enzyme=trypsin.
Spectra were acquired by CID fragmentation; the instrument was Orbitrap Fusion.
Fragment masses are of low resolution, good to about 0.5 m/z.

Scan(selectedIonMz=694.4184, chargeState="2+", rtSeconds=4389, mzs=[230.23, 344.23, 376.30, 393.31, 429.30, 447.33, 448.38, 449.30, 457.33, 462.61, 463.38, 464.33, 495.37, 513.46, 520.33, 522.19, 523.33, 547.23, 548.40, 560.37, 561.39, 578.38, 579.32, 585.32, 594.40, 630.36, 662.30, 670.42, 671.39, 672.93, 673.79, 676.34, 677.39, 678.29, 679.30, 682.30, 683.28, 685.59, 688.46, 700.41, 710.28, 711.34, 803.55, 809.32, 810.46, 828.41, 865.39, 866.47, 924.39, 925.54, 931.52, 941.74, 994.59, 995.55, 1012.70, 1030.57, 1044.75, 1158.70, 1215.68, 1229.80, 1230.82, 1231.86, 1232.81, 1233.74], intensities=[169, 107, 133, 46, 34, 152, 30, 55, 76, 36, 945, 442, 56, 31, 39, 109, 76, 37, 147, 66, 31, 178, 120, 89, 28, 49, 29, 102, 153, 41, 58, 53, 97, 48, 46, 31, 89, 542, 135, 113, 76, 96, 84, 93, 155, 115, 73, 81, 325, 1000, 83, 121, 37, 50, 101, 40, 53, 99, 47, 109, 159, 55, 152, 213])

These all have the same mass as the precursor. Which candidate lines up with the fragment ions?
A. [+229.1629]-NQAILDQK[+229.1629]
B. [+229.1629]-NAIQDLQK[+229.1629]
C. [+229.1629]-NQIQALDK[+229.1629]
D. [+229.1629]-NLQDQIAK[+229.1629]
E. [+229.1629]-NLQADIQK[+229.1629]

D fits best. Totals of matched b and y ions: 4 for A, 4 for B, 6 for C, 14 for D and 8 for E.

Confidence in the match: 0.99
Ions assigned: precursor-H2O 2+ (685.59); b5-H2O (810.46); y4-NH3 (671.39); y2 (447.33); y4 (688.46); y1 (376.30); b5 (828.41); b4 (700.41); b1 (344.23); y4-H2O (670.42); b7 (1012.70); b4-NH3 (683.28); b3 (585.32); y5 (803.55); y6 (931.52); b2 (457.33); y3 (560.37); y7 (1044.75); b7-NH3 (995.55); y5-H2O 2+ (393.31); b7-H2O (994.59); y3 isotope (561.39); b4-H2O (682.30); y2 isotope (448.38)